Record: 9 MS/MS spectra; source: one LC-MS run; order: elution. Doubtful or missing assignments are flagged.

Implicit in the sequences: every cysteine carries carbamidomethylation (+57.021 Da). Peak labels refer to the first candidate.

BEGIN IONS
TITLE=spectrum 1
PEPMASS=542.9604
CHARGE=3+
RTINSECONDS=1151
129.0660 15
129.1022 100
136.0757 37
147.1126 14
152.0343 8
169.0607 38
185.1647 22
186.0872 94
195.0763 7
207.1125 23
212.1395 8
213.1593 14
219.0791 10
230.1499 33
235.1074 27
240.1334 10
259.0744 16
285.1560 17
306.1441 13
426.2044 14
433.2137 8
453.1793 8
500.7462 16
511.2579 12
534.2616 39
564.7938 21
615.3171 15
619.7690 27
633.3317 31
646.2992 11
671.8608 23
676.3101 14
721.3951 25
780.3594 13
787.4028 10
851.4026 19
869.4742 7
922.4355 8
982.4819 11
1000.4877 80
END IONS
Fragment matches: y1-H2O at 129.1022, y1 at 147.1126, b2-NH3 at 169.0607, b2 at 186.0872, y2-H2O at 230.1499, b3 at 285.1560, y11 2+ at 615.3171, y5 at 646.2992, y12 2+ at 671.8608, y13 2+ at 721.3951
Possible sequences:
#1 GQVLAKP[Oxidation]GTLTCHTK, outside chance, 35%
#2 anything else, favoured, 65%

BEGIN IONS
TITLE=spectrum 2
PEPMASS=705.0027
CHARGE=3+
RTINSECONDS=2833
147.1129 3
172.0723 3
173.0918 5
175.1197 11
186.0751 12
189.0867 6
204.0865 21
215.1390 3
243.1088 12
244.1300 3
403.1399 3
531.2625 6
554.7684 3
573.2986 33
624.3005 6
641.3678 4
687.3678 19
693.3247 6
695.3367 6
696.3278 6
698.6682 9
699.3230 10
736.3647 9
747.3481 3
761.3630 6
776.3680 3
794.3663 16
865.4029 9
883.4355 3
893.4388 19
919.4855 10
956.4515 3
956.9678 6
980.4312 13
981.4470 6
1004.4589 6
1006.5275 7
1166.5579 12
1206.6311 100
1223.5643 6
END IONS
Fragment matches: a2 at 173.0918, y1 at 175.1197, y9 2+ at 554.7684, y5 at 573.2986, b11 2+ at 624.3005, y12-H2O 2+ at 695.3367, p-H2O 3+ at 698.6682, y6 at 736.3647, y13 2+ at 761.3630, b7 at 776.3680, y7 at 865.4029, y16 2+ at 956.4515, y8 at 980.4312, b9 at 1004.4589, y10 at 1223.5643
Possible sequences:
#1 EAFDKNAIDKDEYPETAR picked at isotope +1, secure, 99%

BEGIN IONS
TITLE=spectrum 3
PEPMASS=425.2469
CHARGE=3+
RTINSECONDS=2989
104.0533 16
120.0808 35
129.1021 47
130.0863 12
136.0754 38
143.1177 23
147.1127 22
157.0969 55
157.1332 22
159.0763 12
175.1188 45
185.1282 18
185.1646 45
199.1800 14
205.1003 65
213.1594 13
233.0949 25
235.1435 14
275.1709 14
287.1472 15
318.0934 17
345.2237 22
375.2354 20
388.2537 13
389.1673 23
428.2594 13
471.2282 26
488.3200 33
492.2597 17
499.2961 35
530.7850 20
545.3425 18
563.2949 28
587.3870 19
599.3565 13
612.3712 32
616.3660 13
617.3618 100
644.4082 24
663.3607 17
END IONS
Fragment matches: imm(M) at 104.0533, y1 at 175.1188, y3 at 345.2237, y4-CH4SO at 428.2594, y4 at 492.2597, y5-CH4SO at 499.2961, y5 at 563.2949, b6 at 612.3712
Possible sequences:
#1 KIAEGLVAM[Oxidation]AVR, probable, 90%

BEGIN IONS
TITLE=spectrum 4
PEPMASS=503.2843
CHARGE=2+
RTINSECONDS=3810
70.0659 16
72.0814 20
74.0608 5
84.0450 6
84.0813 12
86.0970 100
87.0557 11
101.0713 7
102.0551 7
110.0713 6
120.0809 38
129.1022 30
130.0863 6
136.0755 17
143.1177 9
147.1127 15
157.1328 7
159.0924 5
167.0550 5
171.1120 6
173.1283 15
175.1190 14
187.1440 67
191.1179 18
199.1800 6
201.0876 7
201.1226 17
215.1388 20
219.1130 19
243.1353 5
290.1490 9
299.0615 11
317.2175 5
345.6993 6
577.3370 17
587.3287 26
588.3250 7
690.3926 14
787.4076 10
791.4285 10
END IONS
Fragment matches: imm(P) at 70.0659, imm(V) at 72.0814, a1 at 74.0608, imm(K-NH3) at 84.0813, imm(L/I) at 86.0970, imm(F) at 120.0809, y1-H2O at 129.1022, y1-NH3 at 130.0863, internal-LG-CO at 143.1177, y1 at 147.1127, internal-LG at 171.1120, a2 at 187.1440, b2 at 215.1388, y3 at 317.2175, y5 at 577.3370, y7 at 791.4285
Possible sequences:
#1 TIVDP[Oxidation]FLGK, uncertain, 55%
#2 anything else, uncertain, 45%

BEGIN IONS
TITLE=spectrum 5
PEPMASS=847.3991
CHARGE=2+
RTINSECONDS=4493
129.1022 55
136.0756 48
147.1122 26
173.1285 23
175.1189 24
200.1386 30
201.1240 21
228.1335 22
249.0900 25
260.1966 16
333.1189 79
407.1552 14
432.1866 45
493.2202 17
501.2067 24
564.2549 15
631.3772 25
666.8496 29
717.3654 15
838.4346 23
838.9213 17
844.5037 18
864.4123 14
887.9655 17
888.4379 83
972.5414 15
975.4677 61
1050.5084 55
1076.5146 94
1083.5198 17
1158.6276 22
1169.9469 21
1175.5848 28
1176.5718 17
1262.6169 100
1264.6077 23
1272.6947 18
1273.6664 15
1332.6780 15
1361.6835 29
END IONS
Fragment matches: internal-VT-CO at 173.1285, y1 at 175.1189, internal-VQ-CO at 200.1386, internal-VT at 201.1240, internal-VQ at 228.1335, b2 at 333.1189, b3 at 432.1866, y4 at 493.2202, b4-H2O at 501.2067, y5 at 564.2549, y8 at 888.4379, y9 at 975.4677, y10 at 1076.5146, y11 at 1175.5848, y12 at 1262.6169, y13 at 1361.6835
Possible sequences:
#1 NW[Dioxidation]VSVTSPVQASACR, probable, 90%

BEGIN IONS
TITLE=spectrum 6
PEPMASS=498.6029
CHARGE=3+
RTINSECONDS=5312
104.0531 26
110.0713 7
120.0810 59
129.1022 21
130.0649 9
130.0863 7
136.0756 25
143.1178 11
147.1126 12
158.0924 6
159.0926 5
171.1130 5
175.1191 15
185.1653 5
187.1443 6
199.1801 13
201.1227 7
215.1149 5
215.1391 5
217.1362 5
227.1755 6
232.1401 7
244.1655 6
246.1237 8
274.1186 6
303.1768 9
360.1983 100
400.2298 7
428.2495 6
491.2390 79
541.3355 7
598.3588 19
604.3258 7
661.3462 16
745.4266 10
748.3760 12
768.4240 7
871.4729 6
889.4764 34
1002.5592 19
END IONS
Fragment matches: imm(M) at 104.0531, imm(F) at 120.0810, internal-LG-CO at 143.1178, y1-NH3 at 158.0924, internal-LG at 171.1130, y1 at 175.1191, internal-IL-CO at 199.1801, y2-NH3 at 215.1149, internal-IL at 227.1755, y2 at 232.1401, y5 2+ at 246.1237, y3 at 303.1768, y4 at 360.1983, b4 at 428.2495, y5 at 491.2390, b5 at 541.3355, b6 at 598.3588, y6 at 604.3258, y7 at 661.3462, b7 at 745.4266, y8 at 748.3760, b9-H2O at 871.4729, b9 at 889.4764, b10 at 1002.5592
Possible sequences:
#1 KGEILGFSGLMGAGR picked at isotope +1, secure, 99%

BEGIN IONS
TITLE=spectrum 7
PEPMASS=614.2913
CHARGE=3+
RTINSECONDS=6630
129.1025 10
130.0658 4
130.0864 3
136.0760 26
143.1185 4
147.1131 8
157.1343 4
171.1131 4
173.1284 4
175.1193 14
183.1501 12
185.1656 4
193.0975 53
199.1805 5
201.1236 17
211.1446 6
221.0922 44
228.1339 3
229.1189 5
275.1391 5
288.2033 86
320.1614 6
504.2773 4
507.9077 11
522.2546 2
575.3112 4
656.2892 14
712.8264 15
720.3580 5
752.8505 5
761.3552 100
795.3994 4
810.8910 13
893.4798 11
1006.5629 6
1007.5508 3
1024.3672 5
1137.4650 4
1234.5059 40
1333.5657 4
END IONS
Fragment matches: imm(Y) at 136.0760, internal-LS-CO at 173.1284, y1 at 175.1193, internal-PL-CO at 183.1501, a2 at 193.0975, internal-LS at 201.1236, internal-PL at 211.1446, b2 at 221.0922, internal-DL at 229.1189, y2 at 288.2033, b3 at 320.1614, y4 at 504.2773, y13 3+ at 507.9077, y5 at 575.3112, y11 2+ at 656.2892, y12 2+ at 712.8264, y13-NH3 2+ at 752.8505, y13 2+ at 761.3552, y7 at 795.3994, y14 2+ at 810.8910
Possible sequences:
#1 GYVPLSEMFGYATDLR with a sodium ion in place of a proton (+21.982 Da) (unlocalised), probable, 90%

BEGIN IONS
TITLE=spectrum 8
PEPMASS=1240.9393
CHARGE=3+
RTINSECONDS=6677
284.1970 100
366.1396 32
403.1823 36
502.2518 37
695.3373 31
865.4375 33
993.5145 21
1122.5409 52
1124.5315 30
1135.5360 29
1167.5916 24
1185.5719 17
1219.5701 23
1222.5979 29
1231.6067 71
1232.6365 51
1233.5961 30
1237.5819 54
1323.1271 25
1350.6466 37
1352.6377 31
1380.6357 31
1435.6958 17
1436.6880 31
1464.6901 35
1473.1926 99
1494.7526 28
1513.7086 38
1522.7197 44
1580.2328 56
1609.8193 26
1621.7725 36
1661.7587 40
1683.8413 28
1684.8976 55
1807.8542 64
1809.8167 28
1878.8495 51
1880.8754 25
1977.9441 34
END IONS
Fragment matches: b3 at 284.1970, y5 at 695.3373, y7 at 865.4375, y8 at 993.5145, y9 at 1122.5409, y20 2+ at 1185.5719, y10-H2O at 1219.5701, b23-H2O 2+ at 1232.6365, y10 at 1237.5819, y23 2+ at 1323.1271, y11 at 1350.6466, y24 2+ at 1380.6357, y26-NH3 2+ at 1464.6901, y26 2+ at 1473.1926, y12 at 1513.7086, y27 2+ at 1522.7197, y28 2+ at 1580.2328, y29 2+ at 1661.7587
Possible sequences:
#1 IGLLYDVGQDSSTTAIQEAKDYLDEQGIEYVER picked at isotope +2, probable, 90%

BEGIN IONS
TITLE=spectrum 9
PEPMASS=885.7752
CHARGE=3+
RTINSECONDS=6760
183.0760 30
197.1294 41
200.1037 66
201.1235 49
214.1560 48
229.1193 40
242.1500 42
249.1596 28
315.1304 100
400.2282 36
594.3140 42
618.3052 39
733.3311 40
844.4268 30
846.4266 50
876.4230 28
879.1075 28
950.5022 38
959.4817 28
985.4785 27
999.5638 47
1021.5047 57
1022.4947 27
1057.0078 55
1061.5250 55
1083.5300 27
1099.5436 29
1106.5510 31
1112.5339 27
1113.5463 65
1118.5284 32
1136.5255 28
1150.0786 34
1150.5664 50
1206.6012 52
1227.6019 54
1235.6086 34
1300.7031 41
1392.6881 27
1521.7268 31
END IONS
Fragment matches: none made
Possible sequences: unknown

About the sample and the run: The protease here was trypsin.